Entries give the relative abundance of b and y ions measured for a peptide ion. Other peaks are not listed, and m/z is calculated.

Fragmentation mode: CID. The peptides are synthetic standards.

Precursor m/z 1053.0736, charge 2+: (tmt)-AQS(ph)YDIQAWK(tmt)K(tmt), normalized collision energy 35
301.207 (2%) "b1"
376.276 (19%) "y1"
429.266 (10%) "b2"
559.858 (1%) "y5²⁺"
616.400 (5%) "y6²⁺"
673.913 (2%) "y7²⁺"
733.534 (18%) "y2"
755.445 (3%) "y8²⁺"
759.328 (1%) "b4"
838.944 (1%) "y9²⁺"
865.439 (100%) "b10²⁺"
874.355 (39%) "b5"
902.974 (3%) "y10²⁺"
919.613 (24%) "y3"
987.439 (13%) "b6"
990.650 (48%) "y4"
1115.497 (7%) "b7"
1118.709 (16%) "y5"
1186.534 (9%) "b8"
1231.793 (81%) "y6"
1346.820 (11%) "y7"
1372.614 (8%) "b9"
1509.883 (23%) "y8"
1676.881 (2%) "y9"
1729.871 (8%) "b10"

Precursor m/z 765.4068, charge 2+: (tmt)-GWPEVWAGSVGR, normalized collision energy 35
287.192 (18%) "b1"
331.209 (1%) "y3"
418.241 (1%) "y4"
473.271 (41%) "b2"
475.262 (6%) "y5"
529.275 (2%) "y10²⁺"
546.299 (9%) "y6"
570.324 (1%) "b3"
622.315 (2%) "y11²⁺"
699.366 (24%) "b4"
732.379 (26%) "y7"
798.435 (19%) "b5"
831.447 (24%) "y8"
960.490 (4%) "y9"
984.514 (11%) "b6"
1055.551 (9%) "b7"
1057.542 (100%) "y10"
1112.573 (4%) "b8"
1199.605 (3%) "b9"
1243.622 (10%) "y11"
1298.673 (2%) "b10"
1355.695 (8%) "b11"

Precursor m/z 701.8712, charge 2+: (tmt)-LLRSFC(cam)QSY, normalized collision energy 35
269.113 (6%) "y2"
343.254 (10%) "b1"
350.239 (2%) "b4²⁺"
397.172 (1%) "y3"
423.774 (3%) "b5²⁺"
456.338 (6%) "b2"
474.206 (2%) "y7²⁺"
503.789 (6%) "b6²⁺"
530.748 (6%) "y8²⁺"
557.202 (4%) "y4"
567.818 (24%) "b7²⁺"
611.334 (100%) "b8²⁺"
612.439 (27%) "b3"
846.540 (5%) "b5"
947.404 (5%) "y7"
1006.571 (4%) "b6"
1060.488 (14%) "y8"
1134.629 (5%) "b7"
1221.661 (3%) "b8"

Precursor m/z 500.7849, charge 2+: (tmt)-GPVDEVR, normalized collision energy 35
175.119 (12%) "y1"
259.632 (2%) "y4²⁺"
274.187 (83%) "y2"
287.192 (5%) "b1"
403.230 (42%) "y3"
483.313 (15%) "b3"
518.257 (1%) "y4"
598.340 (78%) "b4"
617.325 (1%) "y5"
714.378 (5%) "y6"
727.382 (100%) "b5"
826.451 (13%) "b6"

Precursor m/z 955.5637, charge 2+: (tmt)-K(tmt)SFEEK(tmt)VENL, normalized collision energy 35
587.428 (12%) "b1"
674.460 (4%) "b2"
718.939 (24%) "b6²⁺"
768.474 (22%) "b7²⁺"
821.529 (8%) "b3"
831.514 (14%) "y5"
832.995 (71%) "b8²⁺"
890.016 (100%) "b9²⁺"
960.556 (3%) "y6"
1079.614 (16%) "b5"
1089.599 (3%) "y7"
1236.667 (4%) "y8"
1323.699 (14%) "y9"

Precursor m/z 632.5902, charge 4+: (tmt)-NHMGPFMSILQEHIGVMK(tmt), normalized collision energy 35
241.140 (4%) "b2²⁺"
303.696 (1%) "y3²⁺"
305.188 (1%) "y6³⁺"
306.660 (5%) "b3²⁺"
335.171 (15%) "b4²⁺"
344.213 (6%) "b1"
376.276 (29%) "y1"
383.697 (7%) "b5²⁺"
388.749 (4%) "y5²⁺"
457.231 (67%) "b6²⁺"
466.278 (2%) "y10³⁺"
481.272 (50%) "b2"
495.288 (4%) "y11³⁺"
507.316 (40%) "y2"
521.799 (6%) "y7²⁺"
522.751 (32%) "b7²⁺"
566.267 (50%) "b8²⁺"
584.623 (95%) "b13³⁺"
585.829 (34%) "y8²⁺"
587.991 (15%) "y13³⁺"
606.385 (24%) "y3"
612.313 (46%) "b3"
620.342 (52%) "y14³⁺"
622.810 (38%) "b9²⁺"
639.349 (2%) "y15³⁺"
641.325 (10%) "b15³⁺"
642.371 (40%) "y9²⁺"
663.406 (100%) "y4"
669.334 (34%) "b4"
674.348 (26%) "b16³⁺"
679.352 (23%) "b10²⁺"
683.030 (21%) "y16³⁺"
698.913 (26%) "y10²⁺"
718.028 (5%) "b17³⁺"
728.716 (2%) "y17³⁺"
742.429 (93%) "y11²⁺"
743.381 (29%) "b11²⁺"
766.387 (2%) "b5"
776.490 (28%) "y5"
807.902 (94%) "b12²⁺"
876.432 (11%) "b13²⁺"
881.483 (21%) "y13²⁺"
913.455 (8%) "b6"
930.010 (23%) "y14²⁺"
932.974 (2%) "b14²⁺"
958.520 (26%) "y15²⁺"
961.484 (4%) "b15²⁺"
1011.019 (6%) "b16²⁺"
1024.041 (1%) "y16²⁺"
1042.592 (3%) "y7"
1044.496 (2%) "b7"
1170.650 (2%) "y8"

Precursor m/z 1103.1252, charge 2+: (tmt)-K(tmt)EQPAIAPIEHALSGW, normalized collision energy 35
587.428 (8%) "b1"
632.838 (1%) "y12²⁺"
647.400 (3%) "b8²⁺"
670.331 (10%) "y6"
703.942 (7%) "b9²⁺"
716.471 (16%) "b2"
768.464 (34%) "b10²⁺"
799.373 (5%) "y7"
836.993 (58%) "b11²⁺"
844.529 (28%) "b3"
872.512 (100%) "b12²⁺"
912.457 (2%) "y8"
929.054 (73%) "b13²⁺"
941.582 (3%) "b4"
972.570 (22%) "b14²⁺"
1001.080 (30%) "b15²⁺"
1009.510 (39%) "y9"
1012.619 (24%) "b5"
1080.547 (31%) "y10"
1125.703 (49%) "b6"
1193.631 (3%) "y11"
1196.740 (85%) "b7"
1264.668 (1%) "y12"
1293.793 (2%) "b8"
1361.721 (11%) "y13"
1406.877 (16%) "b9"
1489.780 (2%) "y14"
1535.920 (23%) "b10"
1618.822 (2%) "y15"
1672.979 (2%) "b11"

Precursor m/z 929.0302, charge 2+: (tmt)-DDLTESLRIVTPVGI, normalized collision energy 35
345.197 (28%) "b1"
385.245 (18%) "y4"
427.777 (1%) "y8²⁺"
460.224 (81%) "b2"
484.319 (1%) "y9²⁺"
486.292 (11%) "y5"
527.835 (2%) "y10²⁺"
573.308 (19%) "b3"
580.311 (33%) "b8²⁺"
585.361 (3%) "y6"
636.854 (12%) "b9²⁺"
642.880 (3%) "y12²⁺"
674.356 (15%) "b4"
686.388 (39%) "b10²⁺"
698.445 (4%) "y7"
699.422 (6%) "y13²⁺"
736.912 (54%) "b11²⁺"
756.935 (23%) "y14²⁺"
785.438 (37%) "b12²⁺"
803.398 (47%) "b5"
834.972 (100%) "b13²⁺"
854.546 (30%) "y8"
863.483 (100%) "b14²⁺"
890.430 (18%) "b6"
967.630 (10%) "y9"
1003.515 (10%) "b7"
1054.662 (46%) "y10"
1159.616 (9%) "b8"
1183.704 (17%) "y11"
1272.700 (6%) "b9"
1284.752 (34%) "y12"
1371.768 (26%) "b10"
1397.836 (66%) "y13"
1472.816 (32%) "b11"
1512.863 (24%) "y14"

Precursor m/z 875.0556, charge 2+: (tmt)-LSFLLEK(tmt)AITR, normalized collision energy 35
276.167 (5%) "y2"
343.254 (32%) "b1"
389.251 (5%) "y3"
409.276 (6%) "y5²⁺"
430.286 (29%) "b2"
460.288 (11%) "y4"
473.798 (11%) "y6²⁺"
530.340 (8%) "y7²⁺"
577.355 (51%) "b3"
586.882 (13%) "y8²⁺"
645.415 (51%) "b7²⁺"
660.416 (14%) "y9²⁺"
680.934 (65%) "b8²⁺"
690.439 (68%) "b4"
703.932 (29%) "y10²⁺"
737.476 (68%) "b9²⁺"
788.000 (56%) "b10²⁺"
803.523 (43%) "b5"
817.546 (100%) "y5"
932.565 (65%) "b6"
946.588 (35%) "y6"
1059.672 (54%) "y7"
1172.756 (40%) "y8"
1289.823 (14%) "b7"
1319.825 (30%) "y9"
1360.860 (11%) "b8"
1406.857 (79%) "y10"
1473.944 (13%) "b9"
1574.992 (22%) "b10"

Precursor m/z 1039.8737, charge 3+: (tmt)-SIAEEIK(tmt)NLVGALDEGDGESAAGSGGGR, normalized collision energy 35
317.202 (2%) "b1"
430.286 (6%) "b2"
433.215 (1%) "y5"
490.237 (5%) "y6"
501.323 (4%) "b3"
561.274 (5%) "y7"
615.379 (10%) "b7²⁺"
630.366 (10%) "b4"
632.311 (5%) "y8"
672.400 (40%) "b8²⁺"
719.343 (20%) "y9"
728.942 (53%) "b9²⁺"
753.327 (1%) "y17²⁺"
759.409 (14%) "b5"
778.477 (46%) "b10²⁺"
806.987 (26%) "b11²⁺"
831.372 (2%) "y19²⁺"
842.506 (37%) "b12²⁺"
848.386 (2%) "y10"
872.493 (7%) "b6"
887.914 (2%) "y20²⁺"
899.048 (21%) "b13²⁺"
905.407 (84%) "y11"
956.561 (100%) "b14²⁺"
1020.434 (8%) "y12"
1021.083 (22%) "b15²⁺"
1049.593 (2%) "b16²⁺"
1077.456 (19%) "y13"
1107.107 (53%) "b17²⁺"
1123.564 (8%) "y22²⁺"
1135.618 (4%) "b18²⁺"
1180.106 (11%) "y23²⁺"
1200.139 (15%) "b19²⁺"
1206.498 (39%) "y14"
1229.751 (3%) "b7"
1243.655 (2%) "b20²⁺"
1244.627 (8%) "y24²⁺"
1279.173 (5%) "b21²⁺"
1309.149 (4%) "y25²⁺"
1314.692 (8%) "b22²⁺"
1321.525 (15%) "y15"
1343.793 (4%) "b8"
1344.667 (12%) "y26²⁺"
1386.719 (3%) "b24²⁺"
1401.209 (8%) "y27²⁺"
1434.609 (10%) "y16"
1443.740 (1%) "b26²⁺"
1456.878 (4%) "b9"
1505.646 (5%) "y17"
1555.946 (7%) "b10"
1562.668 (32%) "y18"
1612.967 (2%) "b11"
1661.736 (8%) "y19"
1684.005 (2%) "b12"
1774.820 (2%) "y20"

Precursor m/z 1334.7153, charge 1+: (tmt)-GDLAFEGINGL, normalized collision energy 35
402.219 (24%) "b2"
515.303 (22%) "b3"
586.340 (49%) "b4"
733.408 (49%) "b5"
749.383 (1%) "y7"
862.451 (100%) "b6"
919.472 (89%) "b7"
933.504 (2%) "y9"
1032.556 (94%) "b8"
1146.599 (74%) "b9"
1203.621 (36%) "b10"

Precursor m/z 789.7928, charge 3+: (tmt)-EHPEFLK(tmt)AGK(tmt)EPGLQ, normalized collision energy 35
359.213 (19%) "b1"
414.235 (16%) "y4"
496.272 (30%) "b2"
543.277 (1%) "y5"
593.324 (1%) "b3"
670.392 (27%) "b7²⁺"
693.429 (11%) "y9²⁺"
705.911 (20%) "b8²⁺"
722.367 (12%) "b4"
734.422 (4%) "b9²⁺"
749.971 (6%) "y10²⁺"
823.506 (24%) "y11²⁺"
869.435 (4%) "b5"
888.027 (7%) "y12²⁺"
900.535 (11%) "y6"
913.051 (17%) "b10²⁺"
936.553 (100%) "y13²⁺"
957.557 (12%) "y7"
977.572 (51%) "b11²⁺"
982.520 (8%) "b6"
1005.083 (31%) "y14²⁺"
1028.594 (19%) "y8"
1054.609 (3%) "b13²⁺"
1111.151 (7%) "b14²⁺"
1339.777 (1%) "b7"
1385.852 (3%) "y9"

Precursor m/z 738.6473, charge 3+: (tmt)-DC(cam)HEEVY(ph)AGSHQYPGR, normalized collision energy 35
232.140 (2%) "y2"
246.632 (2%) "y4²⁺"
310.661 (2%) "y5²⁺"
321.647 (12%) "b3²⁺"
329.193 (68%) "y3"
345.197 (28%) "b1"
379.191 (16%) "y6²⁺"
386.168 (31%) "b4²⁺"
422.707 (7%) "y7²⁺"
451.217 (98%) "y8²⁺"
486.736 (34%) "y9²⁺"
492.257 (55%) "y4"
500.224 (68%) "b6²⁺"
505.228 (9%) "b2"
608.251 (26%) "y10²⁺"
620.315 (45%) "y5"
621.739 (74%) "b7²⁺"
642.287 (27%) "b3"
657.257 (48%) "b8²⁺"
685.768 (39%) "b9²⁺"
722.306 (46%) "y12²⁺"
729.284 (5%) "b10²⁺"
757.374 (27%) "y6"
771.329 (21%) "b4"
786.828 (2%) "y13²⁺"
797.813 (13%) "b11²⁺"
844.406 (17%) "y7"
855.357 (7%) "y14²⁺"
861.843 (74%) "b12²⁺"
900.372 (29%) "b5"
901.427 (69%) "y8"
935.372 (33%) "y15²⁺"
943.374 (100%) "b13²⁺"
972.465 (41%) "y9"
991.901 (3%) "b14²⁺"
999.440 (13%) "b6"
1020.411 (17%) "b15²⁺"
1215.494 (20%) "y10"
1242.470 (6%) "b7"
1313.507 (6%) "b8"
1314.563 (11%) "y11"
1370.529 (3%) "b9"
1443.605 (1%) "y12"
1457.561 (2%) "b10"

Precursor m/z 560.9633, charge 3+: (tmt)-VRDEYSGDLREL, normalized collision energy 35
243.174 (4%) "b2²⁺"
300.687 (20%) "b3²⁺"
329.239 (2%) "b1"
351.693 (6%) "y6²⁺"
365.208 (10%) "b4²⁺"
417.246 (11%) "y3"
446.740 (5%) "b5²⁺"
476.740 (2%) "y8²⁺"
485.340 (2%) "b2"
490.256 (5%) "b6²⁺"
518.767 (7%) "b7²⁺"
530.330 (85%) "y4"
541.262 (10%) "y9²⁺"
576.280 (100%) "b8²⁺"
598.775 (1%) "y10²⁺"
600.367 (2%) "b3"
632.822 (5%) "b9²⁺"
645.357 (3%) "y5"
702.378 (14%) "y6"
729.409 (1%) "b4"
789.410 (8%) "y7"
892.473 (1%) "b5"
952.473 (5%) "y8"
1081.516 (2%) "y9"